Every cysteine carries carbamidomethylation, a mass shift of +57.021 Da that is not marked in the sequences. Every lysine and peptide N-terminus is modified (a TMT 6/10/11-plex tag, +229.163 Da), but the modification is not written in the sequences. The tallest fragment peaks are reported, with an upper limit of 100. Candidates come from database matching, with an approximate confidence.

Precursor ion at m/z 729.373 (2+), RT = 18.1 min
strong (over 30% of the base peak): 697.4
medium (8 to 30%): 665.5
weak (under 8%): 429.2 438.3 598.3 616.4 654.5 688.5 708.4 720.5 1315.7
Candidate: EM[+15.9949]ETM[+15.9949]QAK (confidence 60%) or none of these (confidence 40%)
Assigned peaks: 708.4 -> a4

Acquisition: The sample under study is from Mus musculus. Protein cleavage by trypsin. For these measurements the instrument was Orbitrap Fusion Lumos and fragmentation was done by CID. Fragment masses are of low resolution, good to about 0.5 m/z.